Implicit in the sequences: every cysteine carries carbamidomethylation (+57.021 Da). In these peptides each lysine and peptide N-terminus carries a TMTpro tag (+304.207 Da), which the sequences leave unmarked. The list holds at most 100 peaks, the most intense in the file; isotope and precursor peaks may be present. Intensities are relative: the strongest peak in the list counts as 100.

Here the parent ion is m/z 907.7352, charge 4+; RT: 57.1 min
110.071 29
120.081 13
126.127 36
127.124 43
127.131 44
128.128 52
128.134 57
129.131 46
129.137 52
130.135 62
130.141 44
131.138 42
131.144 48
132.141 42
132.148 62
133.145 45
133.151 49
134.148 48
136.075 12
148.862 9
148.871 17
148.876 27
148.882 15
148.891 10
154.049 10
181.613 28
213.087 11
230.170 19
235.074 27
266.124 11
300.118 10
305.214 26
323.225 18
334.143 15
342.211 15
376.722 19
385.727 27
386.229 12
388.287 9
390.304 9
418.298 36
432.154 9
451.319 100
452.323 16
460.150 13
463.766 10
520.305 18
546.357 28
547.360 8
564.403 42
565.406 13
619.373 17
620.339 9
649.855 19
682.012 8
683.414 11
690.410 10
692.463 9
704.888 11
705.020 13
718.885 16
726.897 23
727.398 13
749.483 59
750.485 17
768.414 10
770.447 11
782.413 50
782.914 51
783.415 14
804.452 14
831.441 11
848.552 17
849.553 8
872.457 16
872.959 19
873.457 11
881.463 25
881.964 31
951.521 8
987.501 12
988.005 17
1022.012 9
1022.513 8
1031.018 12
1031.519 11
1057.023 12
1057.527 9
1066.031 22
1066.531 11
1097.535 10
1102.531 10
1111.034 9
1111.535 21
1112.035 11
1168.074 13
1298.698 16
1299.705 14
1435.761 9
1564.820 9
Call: IQHSITAQDHQPTPDSCIISM(ox)VVGQLK
Match probability: 0.99
Could also be: none found
Mods: oxidation on M21 | Precursor mass error: +2.0 ppm | Cleavages seen: 16 of 26 | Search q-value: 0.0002 | Protein: Nuclear transport factor 2 (NUTF2, P61970) | Protein's organism: Homo sapiens | Order not shown by the fragments: I5-D9, P12-T13, P14-D15, I18-V22
Peak identities:
  451.32 y1+
  130.14 tag reporter
  132.15 tag reporter
  749.48 y4+
  128.13 tag reporter
  129.14 tag reporter
  128.13 tag reporter
  782.91 b11++ M+1
  782.41 b11++
  133.15 tag reporter
  131.14 tag reporter
  134.15 tag reporter
  129.13 tag reporter
  133.15 tag reporter
  127.13 tag reporter
  130.14 tag reporter
  127.12 tag reporter
  131.14 tag reporter
  132.14 tag reporter
  564.40 y2+
  126.13 tag reporter
  418.30 b1+
  881.96 b13++ M+1
  110.07 immonium H
  546.36 b2+
  385.73 b4++
  235.07 SM(ox) internal
  305.21 intact tag
  881.46 b13++
  1111.54 b17++ M+1
  649.86 b9++
  376.72 b4-H2O++
  872.96 b13-H2O++ M+1
  848.55 y5+
  988.01 b15++ M+1
  750.49 y4+ M+1
  872.46 b13-H2O++
  1298.70 b9+
  452.32 y1+ M+1
  334.14 SM(ox)V internal
  342.21 b3++
  783.42 b11++ M+2
  1299.71 b9+ M+1
  565.41 y2+ M+1
  460.15 PDSC internal
  1031.02 b16++
  386.23 b4++ M+1
  987.50 b15++
  1112.04 b17++ M+2
  683.41 b3+
  770.45 b4+
  213.09 PD internal
  873.46 b13-H2O++ M+2
  266.12 QH internal
  1031.52 b16++ M+1
  300.12 PDS internal
  1102.53 b17-NH3++
  1111.03 b17++
  390.30 a1+
  692.46 y3+
  1022.01 b16-H2O++
  1435.76 b10+
  849.55 y5+ M+1
  547.36 b2+ M+1
  1022.51 b16-H2O++ M+1

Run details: Organism: Homo sapiens. The sample: material: Merkel cell carcinoma cells. Proteins were subjected to digestion with trypsin. The spectra come from Orbitrap Eclipse, and fragmentation was by HCD.